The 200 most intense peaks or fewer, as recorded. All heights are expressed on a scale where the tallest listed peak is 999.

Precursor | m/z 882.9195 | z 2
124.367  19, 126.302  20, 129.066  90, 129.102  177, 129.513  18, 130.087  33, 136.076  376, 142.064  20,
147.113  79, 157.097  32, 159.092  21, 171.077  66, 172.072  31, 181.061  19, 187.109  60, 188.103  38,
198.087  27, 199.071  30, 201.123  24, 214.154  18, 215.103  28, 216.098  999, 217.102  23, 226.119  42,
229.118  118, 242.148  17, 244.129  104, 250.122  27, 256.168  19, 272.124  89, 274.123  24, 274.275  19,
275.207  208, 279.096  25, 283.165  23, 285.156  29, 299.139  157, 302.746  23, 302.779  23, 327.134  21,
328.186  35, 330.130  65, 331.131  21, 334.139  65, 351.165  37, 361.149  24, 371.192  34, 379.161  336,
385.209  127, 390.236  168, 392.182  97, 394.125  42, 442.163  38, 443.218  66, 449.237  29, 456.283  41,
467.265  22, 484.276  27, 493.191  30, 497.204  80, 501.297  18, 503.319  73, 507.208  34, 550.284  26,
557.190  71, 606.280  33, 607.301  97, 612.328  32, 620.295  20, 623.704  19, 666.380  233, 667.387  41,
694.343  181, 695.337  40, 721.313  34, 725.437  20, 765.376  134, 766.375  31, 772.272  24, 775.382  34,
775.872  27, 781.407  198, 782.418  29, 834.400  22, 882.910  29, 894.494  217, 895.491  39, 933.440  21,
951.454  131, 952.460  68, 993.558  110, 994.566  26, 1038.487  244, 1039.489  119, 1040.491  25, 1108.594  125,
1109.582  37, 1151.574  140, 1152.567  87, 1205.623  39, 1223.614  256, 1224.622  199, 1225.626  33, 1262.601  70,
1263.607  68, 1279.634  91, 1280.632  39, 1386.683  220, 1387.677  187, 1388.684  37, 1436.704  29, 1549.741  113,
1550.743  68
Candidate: TNYYDDVIDYIDKK
Confidence: 99%
PTMs: none
Molecular formula: C80H117N17O28
Monoisotopic mass: 1763.8254 Da
Precursor error: -0.5 ppm
Explained intensity: 62%
Protein match: Flightin (fln, P35554)
Position in protein: 101-114
Organism: Drosophila melanogaster
Stretches of unproven order: T1-N2
Explained peaks: y1 (147.113); y2 (275.207); y3 (390.236); y4 (503.319); y5 (666.380); y6 (781.407); y7 (894.494); y8 (993.558); y9 (1108.594); y10 (1223.614); y11 (1386.683); y12 (1549.741); y12++ (775.382); b2 (216.098); b3 (379.161); b6 (772.272); y1-H2O (129.102); y1-NH3 (130.087); b2-H2O (198.087); b2-NH3 (199.071); b3-H2O (361.149); a2 (188.103); a3 (351.165); int DV-CO (187.109); int DV (215.103); int DK (244.129); int YD (279.096); int YY-CO (299.139); int YY (327.134); int DDV (330.130); int IDY (392.182); int YDD (394.125); int YYD (442.163); int YDDV (493.191); int DYID (507.208); int YYDD (557.190); imm. Y (136.076); b2 iso1 (217.102); int DDV iso1 (331.131); y5 iso1 (667.387); y7 iso1 (895.491); y8 iso1 (994.566); y10 iso1 (1224.622); y10 iso2 (1225.626); y11 iso1 (1387.677); y11 iso2 (1388.684); y12 iso1 (1550.743)
Probable co-eluting peptide: LDVGVQLSWASGTSNTK (2+, m/z 881.95): b2 (229.118); b3 (328.186); b4 (385.209); y4 (449.237); b5 (484.276); y5 (550.284); y6 (607.301); y8 (765.376); y9 (951.454); y10 (1038.487); y11 (1151.574); y12 (1279.634)

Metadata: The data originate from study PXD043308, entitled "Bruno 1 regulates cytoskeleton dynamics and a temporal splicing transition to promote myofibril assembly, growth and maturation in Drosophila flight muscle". The sample was obtained from Drosophila melanogaster. Digestion was done with trypsin. Data were collected with HCD fragmentation on Q Exactive HF.